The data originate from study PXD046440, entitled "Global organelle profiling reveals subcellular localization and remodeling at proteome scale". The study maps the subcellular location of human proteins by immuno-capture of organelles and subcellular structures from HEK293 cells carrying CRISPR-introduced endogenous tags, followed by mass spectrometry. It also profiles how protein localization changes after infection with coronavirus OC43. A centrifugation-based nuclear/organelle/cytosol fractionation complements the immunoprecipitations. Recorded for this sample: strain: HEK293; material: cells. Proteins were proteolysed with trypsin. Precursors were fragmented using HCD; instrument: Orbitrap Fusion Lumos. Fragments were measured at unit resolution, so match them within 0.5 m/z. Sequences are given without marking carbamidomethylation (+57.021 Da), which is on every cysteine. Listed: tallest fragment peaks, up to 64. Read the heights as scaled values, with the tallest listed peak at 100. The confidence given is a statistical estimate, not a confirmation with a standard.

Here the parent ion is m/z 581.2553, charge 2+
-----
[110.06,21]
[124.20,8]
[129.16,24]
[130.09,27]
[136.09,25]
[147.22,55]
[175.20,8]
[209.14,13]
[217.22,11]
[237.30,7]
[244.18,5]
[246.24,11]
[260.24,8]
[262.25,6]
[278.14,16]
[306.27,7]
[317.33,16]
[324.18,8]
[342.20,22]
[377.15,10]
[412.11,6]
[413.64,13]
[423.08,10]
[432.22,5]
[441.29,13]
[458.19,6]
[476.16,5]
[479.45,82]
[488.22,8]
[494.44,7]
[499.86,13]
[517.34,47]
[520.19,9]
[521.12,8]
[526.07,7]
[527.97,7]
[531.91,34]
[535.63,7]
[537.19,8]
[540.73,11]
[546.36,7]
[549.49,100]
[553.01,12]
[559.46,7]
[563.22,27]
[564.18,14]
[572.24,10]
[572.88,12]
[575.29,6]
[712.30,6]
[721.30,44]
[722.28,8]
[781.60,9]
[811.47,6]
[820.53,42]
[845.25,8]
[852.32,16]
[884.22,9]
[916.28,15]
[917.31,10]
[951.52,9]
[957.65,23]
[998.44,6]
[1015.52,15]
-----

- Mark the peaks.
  {"147.22": "y1 +K", "246.24": "y2 +V", "317.33": "y3 +A", "432.22": "y4 +D", "721.30": "y6 +CE", "820.53": "y7 +V", "957.65": "y8 +H", "479.45": "y8++", "553.01": "y9++ +M(ox)", "342.20": "b3 +GM(ox)H", "441.29": "b4 +V", "845.25": "b7 +CED", "916.28": "b8 +A", "1015.52": "b9 +V", "129.16": "y1-H2O", "130.09": "y1-NH3", "324.18": "b3-H2O", "712.30": "b6-H2O", "998.44": "b9-NH3", "572.24": "p-H2O++", "110.06": "H immonium", "722.28": "y6 isotope", "917.31": "b8 isotope"}

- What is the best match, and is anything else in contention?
  GM(ox)HVCEDAVK
Conf.: 0.99